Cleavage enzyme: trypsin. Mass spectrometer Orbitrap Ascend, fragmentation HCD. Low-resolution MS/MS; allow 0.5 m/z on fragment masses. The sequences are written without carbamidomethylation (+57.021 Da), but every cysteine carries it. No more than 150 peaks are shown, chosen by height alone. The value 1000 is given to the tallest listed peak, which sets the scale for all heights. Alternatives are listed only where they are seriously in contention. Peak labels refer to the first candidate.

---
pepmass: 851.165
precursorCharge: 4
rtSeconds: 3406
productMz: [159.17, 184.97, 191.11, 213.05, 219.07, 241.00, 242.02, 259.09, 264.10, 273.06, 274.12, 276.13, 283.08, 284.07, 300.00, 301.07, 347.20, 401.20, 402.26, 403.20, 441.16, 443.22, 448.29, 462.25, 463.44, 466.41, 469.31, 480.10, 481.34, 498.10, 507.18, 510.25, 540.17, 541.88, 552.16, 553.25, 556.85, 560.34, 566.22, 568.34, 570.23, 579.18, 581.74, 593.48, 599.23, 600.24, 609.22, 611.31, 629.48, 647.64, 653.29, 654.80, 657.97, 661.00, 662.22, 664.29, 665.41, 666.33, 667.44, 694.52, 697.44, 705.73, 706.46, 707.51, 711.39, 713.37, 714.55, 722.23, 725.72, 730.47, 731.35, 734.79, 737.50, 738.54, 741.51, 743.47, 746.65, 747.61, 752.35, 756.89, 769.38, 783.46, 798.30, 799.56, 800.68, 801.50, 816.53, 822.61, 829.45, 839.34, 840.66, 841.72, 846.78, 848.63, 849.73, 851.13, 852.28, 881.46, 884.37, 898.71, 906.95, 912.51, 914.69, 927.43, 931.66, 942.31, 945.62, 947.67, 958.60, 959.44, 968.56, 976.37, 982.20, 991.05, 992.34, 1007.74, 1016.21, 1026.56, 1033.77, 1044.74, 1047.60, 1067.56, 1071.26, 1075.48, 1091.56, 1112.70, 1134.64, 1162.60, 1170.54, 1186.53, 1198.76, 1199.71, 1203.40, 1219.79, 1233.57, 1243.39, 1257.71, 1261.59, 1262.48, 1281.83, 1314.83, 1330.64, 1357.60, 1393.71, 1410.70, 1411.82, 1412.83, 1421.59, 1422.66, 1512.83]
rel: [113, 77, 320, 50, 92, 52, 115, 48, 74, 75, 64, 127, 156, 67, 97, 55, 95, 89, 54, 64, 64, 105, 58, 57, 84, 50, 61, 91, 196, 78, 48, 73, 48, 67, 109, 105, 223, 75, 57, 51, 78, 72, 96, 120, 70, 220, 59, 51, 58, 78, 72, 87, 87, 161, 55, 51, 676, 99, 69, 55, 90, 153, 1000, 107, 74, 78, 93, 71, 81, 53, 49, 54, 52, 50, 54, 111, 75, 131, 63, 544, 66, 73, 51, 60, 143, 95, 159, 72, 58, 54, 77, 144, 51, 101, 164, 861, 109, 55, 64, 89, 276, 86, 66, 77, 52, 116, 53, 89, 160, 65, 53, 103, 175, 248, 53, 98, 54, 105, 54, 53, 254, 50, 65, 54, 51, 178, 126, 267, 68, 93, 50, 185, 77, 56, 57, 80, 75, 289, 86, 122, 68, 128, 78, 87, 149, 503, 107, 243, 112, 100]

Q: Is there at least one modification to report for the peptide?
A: Modified: yes (a heavy SILAC label on K24 and a heavy SILAC label on K31).

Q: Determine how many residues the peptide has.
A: 31 amino acid residues.

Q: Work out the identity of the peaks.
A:
mz,ion
706.46,y14^2
665.41,y7
756.89,y15^2
1411.82,y14
191.11,a2
1261.59,b11
906.95,y17^2
1162.60,b10
991.05,y19^2
1421.59,b12
556.85,y11^2
481.34,y5
1199.71,y12
1112.70,y11
982.20,y19-18^2
159.17,immonium W
1422.66,b12 M+1
1412.83,y14 M+1
976.37,b8
1512.83,y15
666.33,y7 M+1
581.74,b10^2
801.50,y8
347.20,b3
714.55,y20^3
219.07,b2
657.97,y13^2
1262.48,b11 M+1
711.39,b12^2
510.25,b4
783.46,y8-18
1314.83,y13
914.69,y9
1071.26,y20^2
839.34,b7
568.34,y6

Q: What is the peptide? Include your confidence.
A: AFQYVETHGEVCPANWTPDSPTIK(+8)PSPAASK(+8)
Est. probability: 99%
Competing matches: none close

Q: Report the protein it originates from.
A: Thioredoxin-dependent peroxide reductase, mitochondrial (PRDX3, P30048), residues 218 to 248.

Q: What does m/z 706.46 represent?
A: The peak at m/z 706.46 is y14^2: the last 14 residues (PDSPTIKPSPAASK), charge 2+.

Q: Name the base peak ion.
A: The peak at m/z 706.46 is the ion y14^2, which here means the last 14 residues (PDSPTIKPSPAASK), charge 2+.